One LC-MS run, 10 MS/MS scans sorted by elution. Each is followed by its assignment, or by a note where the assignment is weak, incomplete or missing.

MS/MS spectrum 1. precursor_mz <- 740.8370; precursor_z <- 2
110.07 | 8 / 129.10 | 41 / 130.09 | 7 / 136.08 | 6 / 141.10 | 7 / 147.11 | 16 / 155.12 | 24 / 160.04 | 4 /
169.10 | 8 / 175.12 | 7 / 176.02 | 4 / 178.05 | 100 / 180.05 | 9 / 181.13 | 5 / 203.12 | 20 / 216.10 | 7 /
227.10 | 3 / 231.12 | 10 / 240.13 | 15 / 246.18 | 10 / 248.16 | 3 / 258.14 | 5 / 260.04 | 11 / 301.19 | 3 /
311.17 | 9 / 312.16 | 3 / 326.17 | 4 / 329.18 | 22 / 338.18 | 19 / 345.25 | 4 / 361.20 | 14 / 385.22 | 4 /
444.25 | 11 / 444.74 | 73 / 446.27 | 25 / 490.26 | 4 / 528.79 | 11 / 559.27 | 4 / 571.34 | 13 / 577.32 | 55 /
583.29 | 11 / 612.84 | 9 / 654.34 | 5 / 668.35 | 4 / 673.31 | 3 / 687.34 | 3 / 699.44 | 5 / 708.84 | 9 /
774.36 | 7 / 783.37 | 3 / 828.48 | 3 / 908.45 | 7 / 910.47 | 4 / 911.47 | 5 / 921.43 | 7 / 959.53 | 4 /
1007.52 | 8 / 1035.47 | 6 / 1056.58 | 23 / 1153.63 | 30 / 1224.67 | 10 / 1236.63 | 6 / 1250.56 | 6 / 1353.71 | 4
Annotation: 110.07 immonium H, 129.10 y1-H2O, 130.09 y1-NH3, 147.11 y1, 203.12 a2, 231.12 b2, 248.16 y2, 385.22 y3, 559.27 y4, 673.31 y5, 774.36 y6, 921.43 y7, 1035.47 y8, 1250.56 y10
Proposed peptides:
- VMSQNFTNC[Propionamide]HTK | weak, 40%
- another sequence or form | weak, 60%

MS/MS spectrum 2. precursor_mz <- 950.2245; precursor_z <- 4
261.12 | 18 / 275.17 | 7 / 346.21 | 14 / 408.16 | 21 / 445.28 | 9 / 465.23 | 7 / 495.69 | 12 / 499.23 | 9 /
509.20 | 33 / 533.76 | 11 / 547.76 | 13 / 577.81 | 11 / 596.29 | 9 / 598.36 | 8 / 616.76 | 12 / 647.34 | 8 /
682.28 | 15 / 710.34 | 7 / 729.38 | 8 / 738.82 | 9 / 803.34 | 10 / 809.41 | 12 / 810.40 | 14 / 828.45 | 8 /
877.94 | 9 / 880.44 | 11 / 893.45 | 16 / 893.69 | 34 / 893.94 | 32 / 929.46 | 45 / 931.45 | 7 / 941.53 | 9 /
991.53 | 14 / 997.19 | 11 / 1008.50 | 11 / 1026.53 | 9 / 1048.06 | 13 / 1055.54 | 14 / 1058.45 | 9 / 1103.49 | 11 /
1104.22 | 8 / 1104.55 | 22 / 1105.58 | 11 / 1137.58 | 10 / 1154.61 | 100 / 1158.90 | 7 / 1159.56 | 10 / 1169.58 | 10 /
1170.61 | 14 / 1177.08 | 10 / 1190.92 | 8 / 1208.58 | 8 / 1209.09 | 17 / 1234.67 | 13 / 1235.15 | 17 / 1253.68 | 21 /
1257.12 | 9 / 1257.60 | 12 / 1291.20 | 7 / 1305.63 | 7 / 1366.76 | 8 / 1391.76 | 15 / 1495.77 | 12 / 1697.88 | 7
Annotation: 275.17 y2, 346.21 y3, 408.16 PYM[Oxidation] internal, 445.28 y4, 465.23 y8++, 577.81 y10++, 710.34 PKPEEE internal, 893.45 y30++++, 893.69 y30++++ isotope, 893.94 y30++++ 2nd isotope, 929.46 y8, 991.53 y17++, 997.19 y25+++, 1048.06 y18++, 1104.22 y28+++, 1104.55 y28+++ isotope, 1137.58 y10-NH3, 1154.61 y10, 1190.92 y30+++, 1234.67 y21++, 1253.68 y11, 1291.20 y22++, 1366.76 y12
Proposed peptides:
- INPYM[Oxidation]SSPC[Propionamide]HIEMILTEKEQIVPKPEEEVAQK | very weak, 30%
- another sequence or form | moderate, 70%

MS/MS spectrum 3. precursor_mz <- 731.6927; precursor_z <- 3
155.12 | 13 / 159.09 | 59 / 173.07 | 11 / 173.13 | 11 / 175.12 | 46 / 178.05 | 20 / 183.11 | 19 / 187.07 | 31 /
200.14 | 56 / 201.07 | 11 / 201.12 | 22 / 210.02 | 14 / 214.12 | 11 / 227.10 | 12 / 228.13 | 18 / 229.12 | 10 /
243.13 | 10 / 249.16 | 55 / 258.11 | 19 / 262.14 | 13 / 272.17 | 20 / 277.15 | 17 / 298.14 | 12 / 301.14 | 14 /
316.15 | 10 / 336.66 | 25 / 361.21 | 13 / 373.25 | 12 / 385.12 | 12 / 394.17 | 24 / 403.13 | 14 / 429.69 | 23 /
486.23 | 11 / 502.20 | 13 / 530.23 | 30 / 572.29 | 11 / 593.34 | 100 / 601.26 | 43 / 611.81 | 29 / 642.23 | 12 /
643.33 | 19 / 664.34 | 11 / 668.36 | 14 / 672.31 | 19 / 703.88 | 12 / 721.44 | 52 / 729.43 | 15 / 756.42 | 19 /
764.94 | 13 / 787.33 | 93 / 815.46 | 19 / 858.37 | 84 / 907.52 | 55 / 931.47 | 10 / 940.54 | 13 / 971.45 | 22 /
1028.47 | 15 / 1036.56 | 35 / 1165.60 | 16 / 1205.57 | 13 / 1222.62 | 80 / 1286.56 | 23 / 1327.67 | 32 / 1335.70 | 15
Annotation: 159.09 immonium W, 175.12 y1, 187.07 AD internal, 201.07 b2-H2O, 201.12 EV-CO internal, 229.12 EV internal, 258.11 AAD internal, 373.25 y3, 502.20 GEEW internal, 530.23 b5, 593.34 y5, 601.26 b6, 611.81 y10++, 668.36 y11++, 672.31 b7, 703.88 y12++, 721.44 y6, 787.33 b8, 858.37 b9, 907.52 y7, 971.45 b10, 1028.47 b11, 1036.56 y8, 1165.60 y9, 1222.62 y10, 1286.56 b13, 1335.70 y11
Proposed peptides:
- M[Oxidation]AT[Dehydrated]EVAADALGEEWKGYVVR | moderate, 65%
- M[Oxidation]ATE[Dehydrated]VAADALGEEWKGYVVR | very weak, 10%
- another sequence or form | very weak, 25%
The fragments leave the site open.

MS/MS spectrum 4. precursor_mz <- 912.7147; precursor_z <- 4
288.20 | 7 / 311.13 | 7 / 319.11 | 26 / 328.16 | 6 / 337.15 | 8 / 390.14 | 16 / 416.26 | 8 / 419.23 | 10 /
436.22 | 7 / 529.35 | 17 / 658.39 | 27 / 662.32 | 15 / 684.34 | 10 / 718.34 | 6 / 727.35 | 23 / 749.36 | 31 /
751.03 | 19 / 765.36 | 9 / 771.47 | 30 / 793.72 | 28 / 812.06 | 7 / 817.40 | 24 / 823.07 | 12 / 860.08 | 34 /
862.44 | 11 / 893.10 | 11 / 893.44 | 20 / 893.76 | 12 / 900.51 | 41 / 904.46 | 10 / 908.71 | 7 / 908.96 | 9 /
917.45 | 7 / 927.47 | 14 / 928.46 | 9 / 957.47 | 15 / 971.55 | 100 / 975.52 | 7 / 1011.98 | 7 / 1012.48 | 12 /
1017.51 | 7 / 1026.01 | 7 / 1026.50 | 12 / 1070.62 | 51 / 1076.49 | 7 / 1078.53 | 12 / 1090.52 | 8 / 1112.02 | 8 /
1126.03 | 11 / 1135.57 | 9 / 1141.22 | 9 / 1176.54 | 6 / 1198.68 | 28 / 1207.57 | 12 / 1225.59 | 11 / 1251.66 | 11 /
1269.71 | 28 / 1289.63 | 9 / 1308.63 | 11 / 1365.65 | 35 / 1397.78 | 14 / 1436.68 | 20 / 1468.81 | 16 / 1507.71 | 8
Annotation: 288.20 y2, 328.16 QAQ internal, 416.26 y3, 529.35 y4, 658.39 y5, 684.34 b17+++, 727.35 b18+++, 751.03 b19+++, 771.47 y6, 793.72 b20+++, 817.40 b21+++, 860.08 b22+++, 893.10 b23+++, 893.44 b15++, 900.51 y7, 957.47 b16++, 971.55 y8, 1026.01 b17++, 1070.62 y9, 1090.52 b18++, 1126.03 b19++, 1198.68 y10, 1225.59 b21++, 1269.71 y11, 1289.63 b22++, 1397.78 y12, 1468.81 y13
Proposed peptides:
- KVEELQAC[Carbamidomethyl]VETAR[Methyl]QEQHEAQAQVAELELQLR | very weak, 20%
- K[Methyl]VEELQAC[Carbamidomethyl]VETARQEQHEAQAQVAELELQLR | very weak, 20%
- KVE[Methyl]ELQAC[Carbamidomethyl]VETARQEQHEAQAQVAELELQLR | very weak, 10%
- KVEE[Methyl]LQAC[Carbamidomethyl]VETARQEQHEAQAQVAELELQLR | very weak, 10%
- another sequence or form | weak, 40%
The fragments leave the site open.

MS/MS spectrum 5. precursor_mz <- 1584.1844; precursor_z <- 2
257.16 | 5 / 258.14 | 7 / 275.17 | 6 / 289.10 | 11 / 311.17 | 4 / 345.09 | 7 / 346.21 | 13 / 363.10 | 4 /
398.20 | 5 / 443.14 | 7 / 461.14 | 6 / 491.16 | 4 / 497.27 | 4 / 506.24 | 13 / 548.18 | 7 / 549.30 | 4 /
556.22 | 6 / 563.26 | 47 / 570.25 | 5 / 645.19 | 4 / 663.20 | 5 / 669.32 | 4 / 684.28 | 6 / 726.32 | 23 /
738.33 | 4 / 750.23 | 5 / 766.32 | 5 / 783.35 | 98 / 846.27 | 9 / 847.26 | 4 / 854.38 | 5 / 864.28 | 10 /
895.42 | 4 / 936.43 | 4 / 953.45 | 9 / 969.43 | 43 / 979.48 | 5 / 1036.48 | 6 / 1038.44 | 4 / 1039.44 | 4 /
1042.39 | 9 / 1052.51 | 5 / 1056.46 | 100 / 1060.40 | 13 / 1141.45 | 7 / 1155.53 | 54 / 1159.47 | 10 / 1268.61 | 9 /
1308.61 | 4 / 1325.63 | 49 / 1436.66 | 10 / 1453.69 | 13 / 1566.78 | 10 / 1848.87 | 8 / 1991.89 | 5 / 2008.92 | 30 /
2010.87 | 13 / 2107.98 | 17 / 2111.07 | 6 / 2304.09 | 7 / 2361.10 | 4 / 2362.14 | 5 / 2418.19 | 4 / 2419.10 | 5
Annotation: 257.16 y2-H2O, 258.14 y2-NH3, 275.17 y2, 289.10 C[Carbamidomethyl]Q internal, 311.17 GGPV internal, 345.09 b3-H2O, 346.21 y3, 363.10 b3, 443.14 C[Carbamidomethyl]N[Ammonia-loss]GQ internal, 461.14 C[Carbamidomethyl]QGD internal, 491.16 b4, 506.24 y4, 548.18 b5, 563.26 y5, 645.19 b6-H2O, 663.20 b6, 726.32 y6, 750.23 b7, 766.32 y7-NH3, 783.35 y7, 846.27 b9-H2O, 847.26 b9-NH3, 864.28 b9, 969.43 y8, 1038.44 y9-H2O, 1039.44 y9-NH3, 1042.39 b11-H2O, 1056.46 y9, 1060.40 b11, 1141.45 b12-H2O, 1155.53 y10, 1159.47 b12, 1268.61 y11, 1308.61 y12-NH3, 1325.63 y12, 1436.66 y13-NH3, 1453.69 y13, 1566.78 y14, 1848.87 y17, 1991.89 y18-NH3, 2008.92 y18, 2107.98 y19, 2304.09 y21, 2361.10 y22
Proposed peptides:
- DSC[Carbamidomethyl]QGDSGGPVVC[Carbamidomethyl]N[Ammonia-loss]GQLQGIVSWGYGC[Carbamidomethyl]AQK | moderate, 65%
- DSC[Carbamidomethyl]QGDSGGPVVC[Carbamidomethyl]NGQ[Ammonia-loss]LQGIVSWGYGC[Carbamidomethyl]AQK | very weak, 5%
- another sequence or form | very weak, 30%
The fragments leave the site open.

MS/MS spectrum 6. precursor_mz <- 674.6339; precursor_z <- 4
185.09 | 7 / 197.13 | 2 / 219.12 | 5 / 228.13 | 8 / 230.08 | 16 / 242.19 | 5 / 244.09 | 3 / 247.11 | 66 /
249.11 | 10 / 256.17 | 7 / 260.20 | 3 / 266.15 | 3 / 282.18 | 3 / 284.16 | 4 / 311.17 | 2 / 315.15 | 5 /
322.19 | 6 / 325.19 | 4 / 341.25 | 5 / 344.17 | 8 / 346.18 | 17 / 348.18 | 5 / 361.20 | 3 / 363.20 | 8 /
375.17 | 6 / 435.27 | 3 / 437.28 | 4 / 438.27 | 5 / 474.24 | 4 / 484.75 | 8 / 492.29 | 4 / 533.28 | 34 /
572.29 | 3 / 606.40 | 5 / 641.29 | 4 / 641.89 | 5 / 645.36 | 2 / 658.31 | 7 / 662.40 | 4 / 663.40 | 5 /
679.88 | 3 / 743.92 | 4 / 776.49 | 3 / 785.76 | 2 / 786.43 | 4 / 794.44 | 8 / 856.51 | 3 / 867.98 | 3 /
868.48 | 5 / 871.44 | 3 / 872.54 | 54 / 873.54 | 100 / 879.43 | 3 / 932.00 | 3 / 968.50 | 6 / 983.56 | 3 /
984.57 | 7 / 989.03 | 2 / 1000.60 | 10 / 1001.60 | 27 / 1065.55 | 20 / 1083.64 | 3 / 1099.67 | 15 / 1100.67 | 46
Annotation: 242.19 b2, 260.20 y2, 341.25 b3, 606.40 b6, 679.88 y12++, 743.92 y13++, 785.76 y21+++, 794.44 y14++, 867.98 y15++, 868.48 y15++ isotope, 932.00 y16++, 989.03 y17++
Proposed peptides:
- LKVPPAINQFTQALDRQ[Deamidated]TATQLLK | weak, 40%
- LKVPPAINQFTQALDRQTATQ[Deamidated]LLK | very weak, 35%
- LKVPPAINQFTQ[Deamidated]ALDRQTATQLLK | very weak, 10%
- another sequence or form | very weak, 15%
The fragments leave the site open.
Protein: Large ribosomal subunit protein eL8 (RPL7A, P62424) | Residues: 74-97

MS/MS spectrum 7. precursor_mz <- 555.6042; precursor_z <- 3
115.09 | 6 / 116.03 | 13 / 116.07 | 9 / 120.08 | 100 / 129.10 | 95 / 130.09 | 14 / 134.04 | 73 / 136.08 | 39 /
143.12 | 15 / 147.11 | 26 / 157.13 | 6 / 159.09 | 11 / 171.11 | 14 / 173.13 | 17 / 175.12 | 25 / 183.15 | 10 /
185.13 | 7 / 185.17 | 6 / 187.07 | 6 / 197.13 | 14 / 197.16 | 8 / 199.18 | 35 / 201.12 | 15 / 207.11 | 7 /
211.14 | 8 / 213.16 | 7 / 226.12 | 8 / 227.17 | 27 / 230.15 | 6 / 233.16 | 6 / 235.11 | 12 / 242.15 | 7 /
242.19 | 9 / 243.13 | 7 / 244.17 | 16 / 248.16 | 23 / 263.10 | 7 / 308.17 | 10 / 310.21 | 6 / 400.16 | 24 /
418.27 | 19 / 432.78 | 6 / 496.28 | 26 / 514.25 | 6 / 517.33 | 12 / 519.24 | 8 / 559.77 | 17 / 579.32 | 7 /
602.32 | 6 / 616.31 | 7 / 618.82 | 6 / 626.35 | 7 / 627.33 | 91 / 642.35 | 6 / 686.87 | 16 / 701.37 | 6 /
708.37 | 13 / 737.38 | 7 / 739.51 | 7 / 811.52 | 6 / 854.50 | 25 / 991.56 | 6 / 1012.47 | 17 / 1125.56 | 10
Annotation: 116.03 y1-H2O, 120.08 immonium F, 134.04 y1, 242.19 b2, 400.16 HFD internal, 496.28 b9++, 618.82 b11-NH3++, 627.33 b11++, 642.35 b6, 854.50 b8, 991.56 b9
Proposed peptides:
- KLGIDDLVHFDFMD | strong, 85%
- another sequence or form | very weak, 15%
Protein: ATP-dependent RNA helicase DHX15 (DHX15, O43143) | Residues: 516-529 | Residues whose order the peaks leave open: K1-L2, G3-D6, L7-V8, F10-D11, F12-M13

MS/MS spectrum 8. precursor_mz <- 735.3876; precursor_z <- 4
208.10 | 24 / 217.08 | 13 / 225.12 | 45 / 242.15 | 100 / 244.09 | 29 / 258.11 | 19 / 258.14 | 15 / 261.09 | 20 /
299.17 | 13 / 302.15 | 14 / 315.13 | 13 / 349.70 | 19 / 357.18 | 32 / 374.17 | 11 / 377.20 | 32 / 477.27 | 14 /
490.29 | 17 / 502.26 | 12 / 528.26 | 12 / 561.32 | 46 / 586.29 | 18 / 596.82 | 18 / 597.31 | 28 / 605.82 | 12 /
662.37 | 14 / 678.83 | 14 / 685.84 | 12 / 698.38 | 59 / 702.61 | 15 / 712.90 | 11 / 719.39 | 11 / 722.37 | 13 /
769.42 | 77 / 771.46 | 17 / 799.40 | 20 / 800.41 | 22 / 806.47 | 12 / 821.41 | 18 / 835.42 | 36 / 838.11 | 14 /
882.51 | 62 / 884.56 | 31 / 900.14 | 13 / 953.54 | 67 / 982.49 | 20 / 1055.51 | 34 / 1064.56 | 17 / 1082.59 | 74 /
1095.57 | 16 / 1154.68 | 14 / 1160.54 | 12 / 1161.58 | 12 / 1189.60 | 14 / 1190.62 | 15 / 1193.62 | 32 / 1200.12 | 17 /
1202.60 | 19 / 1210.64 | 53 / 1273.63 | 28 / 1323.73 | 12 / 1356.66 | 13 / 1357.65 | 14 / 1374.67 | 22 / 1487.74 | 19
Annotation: 225.12 b2-NH3, 242.15 b2, 244.09 QN[Deamidated] internal, 258.11 EQ internal, 258.14 y2-H2O, 299.17 ALN internal, 315.13 QN[Deamidated]A internal, 349.70 y6++, 357.18 b3, 377.20 y3, 477.27 y9++, 490.29 y4, 561.32 y5, 596.82 y11-H2O++, 597.31 y11-NH3++, 605.82 y11++, 662.37 y12++, 698.38 y6, 712.90 y13++, 722.37 b12++, 769.42 y7, 799.40 b14-H2O++, 882.51 y8, 953.54 y9, 1064.56 y10-H2O, 1082.59 y10, 1189.60 b21++, 1190.62 y21-H2O++, 1193.62 y11-NH3, 1210.64 y11, 1323.73 y12
Proposed peptides:
- LQN[Deamidated]ALNEQRVEFATLQEALAHALTEK | moderate, 75%
- LQNALN[Deamidated]EQRVEFATLQEALAHALTEK | very weak, 15%
The fragments leave the site open.
Protein: Nuclear mitotic apparatus protein 1 (NUMA1, Q14980) | Residues: 1034-1059

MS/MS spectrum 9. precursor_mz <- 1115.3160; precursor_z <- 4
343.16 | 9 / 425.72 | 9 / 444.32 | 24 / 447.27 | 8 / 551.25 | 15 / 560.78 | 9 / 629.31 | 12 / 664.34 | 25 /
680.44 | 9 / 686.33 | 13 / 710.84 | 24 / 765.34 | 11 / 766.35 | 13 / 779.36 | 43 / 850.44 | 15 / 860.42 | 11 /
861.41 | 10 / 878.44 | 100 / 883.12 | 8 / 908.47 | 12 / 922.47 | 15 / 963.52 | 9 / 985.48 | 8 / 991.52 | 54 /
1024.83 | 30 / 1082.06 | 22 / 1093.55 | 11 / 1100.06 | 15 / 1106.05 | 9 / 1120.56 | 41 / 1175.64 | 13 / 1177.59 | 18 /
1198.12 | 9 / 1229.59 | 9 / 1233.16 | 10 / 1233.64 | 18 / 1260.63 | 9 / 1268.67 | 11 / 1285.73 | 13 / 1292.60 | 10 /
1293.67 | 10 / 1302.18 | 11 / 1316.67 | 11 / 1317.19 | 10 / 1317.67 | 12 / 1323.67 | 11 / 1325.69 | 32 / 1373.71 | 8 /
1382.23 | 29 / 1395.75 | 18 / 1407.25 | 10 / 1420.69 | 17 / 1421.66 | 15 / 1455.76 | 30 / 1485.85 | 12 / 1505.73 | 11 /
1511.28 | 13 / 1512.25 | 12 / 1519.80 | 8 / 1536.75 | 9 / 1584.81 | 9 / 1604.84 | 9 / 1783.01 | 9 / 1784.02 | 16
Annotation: 343.16 NID internal, 551.25 b5, 560.78 b10++, 664.34 b6, 710.84 b13++, 766.35 b14-NH3++, 779.36 b7, 850.44 a8, 860.42 b8-H2O, 861.41 b8-NH3, 878.44 b8, 991.52 b9, 1120.56 b10, 1175.64 y10, 1177.59 b11, 1233.16 y22++, 1268.67 y23++, 1316.67 y24-H2O++, 1317.19 y24-NH3++, 1325.69 y24++, 1373.71 y25-NH3++, 1382.23 y25++, 1420.69 b13, 1455.76 y26++, 1511.28 y27-NH3++, 1519.80 y27++
Proposed peptides:
- LGEHNIDVLEGNEQFINAAKIITHPN[Ammonia-loss]FNGNTLDNDIMLIK | very weak, 10%
- LGEHNIDVLEGNEQFINAAKIITHPNFN[Ammonia-loss]GNTLDNDIMLIK | very weak, 10%
- LGEHNIDVLEGNEQFINAAKIITHPNFNGN[Ammonia-loss]TLDNDIMLIK | very weak, 10%
- another sequence or form | moderate, 70%
The fragments leave the site open.

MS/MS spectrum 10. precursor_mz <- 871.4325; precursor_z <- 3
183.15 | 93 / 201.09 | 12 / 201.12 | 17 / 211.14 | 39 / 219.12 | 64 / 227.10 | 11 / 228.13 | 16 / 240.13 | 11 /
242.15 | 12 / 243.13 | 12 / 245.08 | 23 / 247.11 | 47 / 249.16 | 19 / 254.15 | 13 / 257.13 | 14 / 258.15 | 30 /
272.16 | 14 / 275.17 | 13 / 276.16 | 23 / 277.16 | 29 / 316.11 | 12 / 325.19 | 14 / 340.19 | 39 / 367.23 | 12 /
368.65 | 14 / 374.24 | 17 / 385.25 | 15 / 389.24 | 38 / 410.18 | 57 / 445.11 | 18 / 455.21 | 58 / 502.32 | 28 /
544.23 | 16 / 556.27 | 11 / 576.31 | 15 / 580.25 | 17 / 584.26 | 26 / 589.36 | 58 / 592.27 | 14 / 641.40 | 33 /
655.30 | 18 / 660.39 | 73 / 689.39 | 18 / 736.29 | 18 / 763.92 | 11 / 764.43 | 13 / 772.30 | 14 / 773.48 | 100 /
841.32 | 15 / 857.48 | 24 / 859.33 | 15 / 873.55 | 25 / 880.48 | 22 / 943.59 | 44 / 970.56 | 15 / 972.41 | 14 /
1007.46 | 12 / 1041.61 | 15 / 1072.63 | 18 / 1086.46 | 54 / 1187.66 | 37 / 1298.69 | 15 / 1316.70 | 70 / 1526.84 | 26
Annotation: 183.15 PI-CO internal, 201.09 EA internal, 201.12 SL internal, 211.14 PI internal, 219.12 a2, 228.13 LN internal, 243.13 IE internal, 245.08 ED internal, 247.11 b2, 254.15 IAS-H2O internal, 258.15 y2-H2O, 272.16 IAS internal, 276.16 y2, 316.11 DEA internal, 325.19 LNP internal, 340.19 PIE internal, 385.25 IASL internal, 389.24 y3, 410.18 b3, 455.21 PIED internal, 502.32 y4, 580.25 b5-H2O, 584.26 PIEDE internal, 589.36 y5, 655.30 PIEDEA internal, 660.39 y6, 763.92 y14++, 764.43 y14++ isotope, 772.30 b6, 773.48 y7, 841.32 b7-H2O, 859.33 b7, 943.59 y9, 972.41 b8, 1072.63 y10, 1086.46 b9, 1187.66 y11, 1298.69 y12-H2O, 1316.70 y12, 1526.84 y14
Proposed peptides:
- M[Oxidation]VYSTC[Propionamide]SLNPIEDEAVIASLLEK | moderate, 75%
- another sequence or form | very weak, 25%

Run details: The specimen is from Homo sapiens. The sample: strain: 786-O; material: cell lysate immunoprecipitate; health: clear cell renal cell carcinoma; treatment: MG132; time: 6 h; extract: anti-WRNIP1 immunoprecipitation. The protease here was trypsin. Spectra were recorded on Q Exactive HF using HCD fragmentation.